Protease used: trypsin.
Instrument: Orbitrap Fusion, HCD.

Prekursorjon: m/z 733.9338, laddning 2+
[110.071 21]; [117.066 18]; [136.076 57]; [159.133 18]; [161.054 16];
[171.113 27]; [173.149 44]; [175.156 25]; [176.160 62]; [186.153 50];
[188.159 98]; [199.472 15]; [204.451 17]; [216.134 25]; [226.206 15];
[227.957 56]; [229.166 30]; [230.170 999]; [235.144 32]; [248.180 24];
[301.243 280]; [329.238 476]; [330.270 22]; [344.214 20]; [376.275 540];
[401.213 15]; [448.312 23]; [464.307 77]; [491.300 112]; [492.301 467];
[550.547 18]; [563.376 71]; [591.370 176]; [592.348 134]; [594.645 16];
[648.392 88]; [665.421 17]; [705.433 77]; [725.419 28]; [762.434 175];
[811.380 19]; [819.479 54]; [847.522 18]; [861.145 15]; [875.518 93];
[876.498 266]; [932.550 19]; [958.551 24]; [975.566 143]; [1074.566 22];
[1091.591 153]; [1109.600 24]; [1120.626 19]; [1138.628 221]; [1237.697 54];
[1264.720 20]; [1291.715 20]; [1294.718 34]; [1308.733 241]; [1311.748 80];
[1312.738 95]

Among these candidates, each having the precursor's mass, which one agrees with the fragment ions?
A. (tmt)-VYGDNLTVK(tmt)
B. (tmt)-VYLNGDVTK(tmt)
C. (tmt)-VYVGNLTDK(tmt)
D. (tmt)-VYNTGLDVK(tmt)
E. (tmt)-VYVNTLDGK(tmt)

Answer: C
Matched b and y ions per candidate: 6 for A, 6 for B, 15 for C, 6 for D and 8 for E.

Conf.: 99%
Assigned peaks:
y1	376.28
y2	491.30
y3	592.35
y4	705.43
y5	819.48
y6	876.50
y7	975.57
y8	1138.63
b1	329.24
b2	492.30
b3	591.37
b4	648.39
b5	762.43
b6	875.52
b8	1091.59
y4-18(2+)	344.21
y8-18	1120.63
b7-18	958.55
b8-17	1074.57
a1	301.24
a2	464.31
a3	563.38
a6	847.52
prec-17(2+)	725.42
immonium Y	136.08
whole tag	230.17